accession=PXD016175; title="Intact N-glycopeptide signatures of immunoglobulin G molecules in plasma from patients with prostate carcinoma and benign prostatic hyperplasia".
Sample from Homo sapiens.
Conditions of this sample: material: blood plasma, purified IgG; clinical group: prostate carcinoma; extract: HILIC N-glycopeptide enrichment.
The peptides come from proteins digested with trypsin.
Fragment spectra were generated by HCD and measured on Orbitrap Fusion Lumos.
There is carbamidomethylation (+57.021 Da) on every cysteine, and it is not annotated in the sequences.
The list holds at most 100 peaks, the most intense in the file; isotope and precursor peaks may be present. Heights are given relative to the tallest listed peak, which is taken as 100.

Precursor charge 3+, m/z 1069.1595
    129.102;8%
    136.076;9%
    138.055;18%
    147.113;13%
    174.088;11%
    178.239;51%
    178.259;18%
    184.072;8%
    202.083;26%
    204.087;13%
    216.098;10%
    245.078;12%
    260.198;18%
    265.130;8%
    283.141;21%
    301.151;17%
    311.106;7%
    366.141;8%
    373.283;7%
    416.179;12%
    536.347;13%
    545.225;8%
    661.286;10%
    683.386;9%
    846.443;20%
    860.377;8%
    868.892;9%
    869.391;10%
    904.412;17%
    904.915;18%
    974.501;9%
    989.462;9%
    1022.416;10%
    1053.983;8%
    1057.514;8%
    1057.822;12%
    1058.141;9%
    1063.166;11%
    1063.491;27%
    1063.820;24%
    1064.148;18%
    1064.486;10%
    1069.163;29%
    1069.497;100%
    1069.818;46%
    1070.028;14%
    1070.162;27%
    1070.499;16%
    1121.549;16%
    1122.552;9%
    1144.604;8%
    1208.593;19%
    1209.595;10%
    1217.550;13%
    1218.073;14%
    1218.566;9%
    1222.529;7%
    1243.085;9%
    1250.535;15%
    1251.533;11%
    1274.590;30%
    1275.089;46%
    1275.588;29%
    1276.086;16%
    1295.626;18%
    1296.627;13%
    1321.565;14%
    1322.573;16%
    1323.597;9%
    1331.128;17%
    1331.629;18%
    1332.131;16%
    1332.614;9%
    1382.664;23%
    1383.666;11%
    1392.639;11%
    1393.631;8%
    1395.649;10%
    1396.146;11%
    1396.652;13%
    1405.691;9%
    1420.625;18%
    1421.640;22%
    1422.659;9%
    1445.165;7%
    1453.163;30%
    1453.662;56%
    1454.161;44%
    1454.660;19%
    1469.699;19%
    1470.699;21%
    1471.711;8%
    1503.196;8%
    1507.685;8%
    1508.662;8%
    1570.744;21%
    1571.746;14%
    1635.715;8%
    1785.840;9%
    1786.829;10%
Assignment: NSVDELNNNVEAVSQTSSSSFQYM[+15.9949]YLLK, carrying a sodium ion in place of a proton (+21.982 Da) at an undetermined site
Chance of being right: 0.90
From protein: Fibrinogen beta chain (FGB, P02675)
Neutral mass: 3204.457 Da
Matched peaks: 1069.497 [parent(3+) isotope], 1453.662 [y25(2+) isotope], 1275.089 [y22(2+) isotope], 1454.161 [y25(2+) 2nd isotope], 1453.163 [y25(2+)], 1274.590 [y22(2+)], 1069.163 [parent(3+)], 1275.588 [y22(2+) 2nd isotope], 1063.491 [parent-17(3+)], 202.083 [b2], 1063.820 [parent-17(3+) isotope], 1382.664 [y11], 1421.640 [b13 isotope], 1570.744 [y13], 1470.699 [y12 isotope], 283.141 [b3-18], 846.443 [y6], 1454.660 [y25(2+) 3rd isotope], 1469.699 [y12], 1208.593 [y9], 1420.625 [b13], 1331.629 [y23(2+) isotope], 1295.626 [y10], 1064.148 [parent-17(3+) 2nd isotope], 260.198 [y2], 301.151 [b3], 1331.128 [y23(2+)], 1332.131 [y23(2+) 2nd isotope], 1121.549 [y8], 1322.573 [b12 isotope], 1276.086 [y22(2+) 3rd isotope], 1250.535 [b11], 1321.565 [b12], 1571.746 [y13 isotope], 1396.652 [y24(2+) 2nd isotope], 536.347 [y4], 147.113 [y1], 1296.627 [y10 isotope], 1217.550 [y21(2+)], 416.179 [b4], 245.078 [DE internal], 174.088 [a2], 1063.166 [parent-18(3+)], 1396.146 [y24(2+) isotope], 1383.666 [y11 isotope], 1251.533 [b11 isotope], 1392.639 [a13], 1064.486 [parent-17(3+) 3rd isotope], 1786.829 [y15 isotope], 1209.595 [y9 isotope], 1395.649 [y24(2+)], 216.098 [SQ internal], 136.076 [Imm-Y], 1785.840 [y15], 1122.552 [y8 isotope], 974.501 [y7], 683.386 [y5], 129.102 [y1-18], 184.072 [b2-18], 1507.685 [b14], 1144.604 [y9-64], 545.225 [b5], 1635.715 [b15], 1471.711 [y12 2nd isotope], 1393.631 [a13 isotope], 1053.983 [y18(2+)], 1222.529 [a11], 373.283 [y3], 311.106 [YM[+15.9949] internal]